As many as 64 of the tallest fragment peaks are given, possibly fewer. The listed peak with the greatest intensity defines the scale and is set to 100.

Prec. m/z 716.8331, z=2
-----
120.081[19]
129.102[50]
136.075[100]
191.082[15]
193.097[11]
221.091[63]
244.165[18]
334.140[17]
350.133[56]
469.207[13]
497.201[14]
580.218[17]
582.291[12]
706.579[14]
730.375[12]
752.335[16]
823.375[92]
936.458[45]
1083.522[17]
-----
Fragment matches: 244.17 y2 +PK, 752.34 y6, 823.38 y7 +A, 936.46 y8 +I, 1083.52 y9 +F, 221.09 b2 +YG, 350.13 b3 +E, 497.20 b4 +F, 129.10 y1-H2O, 193.10 a2, 469.21 a4, 334.14 int GEF, 120.08 imm F, 136.08 imm Y
Hits:
1. YGEFIAC[Carbamidomethyl]SNFPK | secure
Elemental formula: C66H93N15O19S
Explained intensity: 88%
Cleavages seen: 6 of 11

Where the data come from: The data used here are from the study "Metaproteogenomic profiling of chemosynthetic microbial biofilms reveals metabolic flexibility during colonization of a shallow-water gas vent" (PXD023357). Conditions of this sample: organism: microbial mat metagenome (Epsilon- and Gammaproteobacteria); material: filamentous microbial biofilm; setting: shallow-water marine gas vent, about 3 m depth; extract: total protein, Laemmli buffer and urea, in-gel trypsin digest; method: label-free nanoLC-MS/MS, C18, Q Exactive HF, data-dependent acquisition. enzyme=trypsin.